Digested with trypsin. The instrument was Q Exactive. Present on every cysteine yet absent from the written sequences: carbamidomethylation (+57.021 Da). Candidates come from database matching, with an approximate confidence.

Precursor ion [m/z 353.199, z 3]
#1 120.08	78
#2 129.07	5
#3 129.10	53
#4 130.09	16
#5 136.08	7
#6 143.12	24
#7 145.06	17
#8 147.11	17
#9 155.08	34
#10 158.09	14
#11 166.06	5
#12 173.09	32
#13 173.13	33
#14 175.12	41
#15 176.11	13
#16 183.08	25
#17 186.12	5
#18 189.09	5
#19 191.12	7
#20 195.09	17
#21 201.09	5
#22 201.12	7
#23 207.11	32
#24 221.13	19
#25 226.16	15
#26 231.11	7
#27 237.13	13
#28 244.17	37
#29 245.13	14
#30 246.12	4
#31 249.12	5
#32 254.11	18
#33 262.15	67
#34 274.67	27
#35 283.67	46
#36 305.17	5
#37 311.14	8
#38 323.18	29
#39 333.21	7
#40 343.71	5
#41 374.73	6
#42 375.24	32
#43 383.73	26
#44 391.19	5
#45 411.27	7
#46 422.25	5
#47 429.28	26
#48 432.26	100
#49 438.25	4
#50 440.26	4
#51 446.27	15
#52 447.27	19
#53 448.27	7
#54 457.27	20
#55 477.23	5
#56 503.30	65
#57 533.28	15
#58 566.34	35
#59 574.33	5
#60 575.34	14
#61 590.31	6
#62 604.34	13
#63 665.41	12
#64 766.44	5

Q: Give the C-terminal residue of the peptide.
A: K, lysine.

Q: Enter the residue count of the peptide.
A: Residue count: 10.

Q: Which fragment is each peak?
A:
y1 147.11
y2 244.17
y4 429.28
y5 566.34
y5^2+ 283.67
y6 665.41
y6^2+ 333.21
y7^2+ 383.73
y8^2+ 457.27
b2 145.06
y1-H2O 129.10
y1-NH3 130.09
y2-H2O 226.16
y4-H2O 411.27
y7-H2O^2+ 374.73
y8-H2O^2+ 448.27
int. HGK 323.18
int. VHGK 422.25
F immonium 120.08

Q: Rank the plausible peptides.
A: GSFTVHGKPK [99%]

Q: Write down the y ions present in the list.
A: y1, y2, y4, y5, y6, y7 and y8.

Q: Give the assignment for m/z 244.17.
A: m/z 244.17 is due to y2, that is, the last 2 residues (PK), charge 1+.